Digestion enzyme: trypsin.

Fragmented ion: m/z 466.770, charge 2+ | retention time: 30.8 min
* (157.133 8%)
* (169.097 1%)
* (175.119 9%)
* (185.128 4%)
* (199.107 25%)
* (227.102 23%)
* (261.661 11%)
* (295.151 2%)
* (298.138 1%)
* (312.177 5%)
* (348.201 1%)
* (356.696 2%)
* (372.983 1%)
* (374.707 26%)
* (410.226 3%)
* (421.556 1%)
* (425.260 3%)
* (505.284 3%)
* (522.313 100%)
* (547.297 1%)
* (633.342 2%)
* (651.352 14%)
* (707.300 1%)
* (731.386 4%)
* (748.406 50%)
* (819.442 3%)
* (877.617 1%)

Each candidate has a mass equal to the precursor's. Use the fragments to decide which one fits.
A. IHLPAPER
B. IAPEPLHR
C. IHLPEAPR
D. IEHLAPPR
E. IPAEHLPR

Select B (IAPEPLHR). A count of matched b and y ions gives 3 for A, 11 for B, 3 for C, 3 for D and 6 for E.

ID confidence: 99%
Fragment annotation: 157.133 is a(2), 169.097 is int(AP), 175.119 is y(1), 185.128 is b(2), 199.107 is int(PE-CO), 227.102 is int(PE), 261.661 is y(4)++, 295.151 is y(2)-NH3, 298.138 is int(APE), 312.177 is y(2), 348.201 is int(PLH), 374.707 is y(6)++, 410.226 is y(7)++, 425.260 is y(3), 505.284 is y(4)-NH3, 522.313 is y(4), 633.342 is y(5)-H2O, 651.352 is y(5), 731.386 is y(6)-NH3, 748.406 is y(6), 819.442 is y(7)